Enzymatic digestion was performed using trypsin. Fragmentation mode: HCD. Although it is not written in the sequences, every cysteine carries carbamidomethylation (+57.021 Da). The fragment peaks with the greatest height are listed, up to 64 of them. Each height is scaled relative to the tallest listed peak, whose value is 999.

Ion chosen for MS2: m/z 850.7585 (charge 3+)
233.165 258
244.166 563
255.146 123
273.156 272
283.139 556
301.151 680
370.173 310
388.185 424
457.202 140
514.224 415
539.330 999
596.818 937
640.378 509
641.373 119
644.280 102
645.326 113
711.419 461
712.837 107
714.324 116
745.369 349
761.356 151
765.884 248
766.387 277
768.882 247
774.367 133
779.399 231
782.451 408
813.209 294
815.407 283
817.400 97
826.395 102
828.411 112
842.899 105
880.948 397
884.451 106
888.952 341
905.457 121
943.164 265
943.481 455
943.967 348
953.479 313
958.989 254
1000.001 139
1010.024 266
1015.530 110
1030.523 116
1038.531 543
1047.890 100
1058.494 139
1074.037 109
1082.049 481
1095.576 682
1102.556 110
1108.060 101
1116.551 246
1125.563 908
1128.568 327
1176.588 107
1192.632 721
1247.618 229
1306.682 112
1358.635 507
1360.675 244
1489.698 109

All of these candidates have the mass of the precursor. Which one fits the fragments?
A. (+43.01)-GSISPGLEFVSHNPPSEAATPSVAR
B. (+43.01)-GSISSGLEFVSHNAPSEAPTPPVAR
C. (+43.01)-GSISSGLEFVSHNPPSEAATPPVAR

Answer: C
The matched b and y ions number 5 for A, 18 for B and 21 for C.

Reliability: firm, 99%
Peak assignments:
273.156 a3
283.139 b3-H2O
301.151 b3
370.173 b4-H2O
388.185 b4
457.202 b5-H2O
514.224 b6-H2O
539.330 y5
596.818 y12²⁺
640.378 y6
645.326 b7
711.419 y7
765.884 y15²⁺
766.387 y15²⁺ iso1
774.367 b8
782.451 y8
815.407 y16²⁺
888.952 y17²⁺
953.479 y18²⁺
1010.024 y19²⁺
1038.531 y20²⁺
1082.049 y21²⁺
1095.576 y11
1116.551 y22-H2O²⁺
1125.563 y22²⁺
1192.632 y12
1306.682 y13
1358.635 b13